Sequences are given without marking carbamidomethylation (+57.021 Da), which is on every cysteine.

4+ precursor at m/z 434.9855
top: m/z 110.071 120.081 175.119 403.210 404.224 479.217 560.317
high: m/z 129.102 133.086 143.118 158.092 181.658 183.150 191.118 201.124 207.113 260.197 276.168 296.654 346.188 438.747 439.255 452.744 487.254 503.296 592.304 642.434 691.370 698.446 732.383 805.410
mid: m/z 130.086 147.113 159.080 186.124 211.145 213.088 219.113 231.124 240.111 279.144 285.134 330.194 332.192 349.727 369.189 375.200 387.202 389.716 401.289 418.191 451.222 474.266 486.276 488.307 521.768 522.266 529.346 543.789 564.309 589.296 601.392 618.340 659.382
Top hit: HFGHIVNVSSVGVQTR (prob. 0.99)
Modifications: none | Error: +0.6 ppm | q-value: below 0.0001 | Protein: Uncharacterized oxidoreductase Rv1543 (Rv1543, P9WGS1) | Position in protein: 185-200 | Protein's organism: Mycobacterium tuberculosis | Residues the ladder does not order: H1-F2, G3-H4
Ions assigned: immonium F = 120.081; y5 = 560.317; b7++ = 403.210; y3 = 404.224; b4 = 479.217; immonium H = 110.071; y1 = 175.119; b5++ = 296.654; b8++ = 452.744; b9-H2O++ = 487.254; b6++ = 346.188; y1-NH3 = 158.092; b5 = 592.304; b6 = 691.370; y4 = 503.296; b7 = 805.410; y2 = 276.168; a4 = 451.222; y3-NH3 = 387.202; b6+++ = 231.124; b2 = 285.134; y6 = 659.382; y4-NH3 = 486.276; y6++ = 330.194; y11-H2O++ = 564.309; b4++ = 240.111

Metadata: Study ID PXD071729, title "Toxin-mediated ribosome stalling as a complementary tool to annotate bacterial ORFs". The sample originates from Mycobacterium tuberculosis H37Rv. The proteins were cleaved with trypsin. The experiment used Orbitrap Eclipse as its mass spectrometer.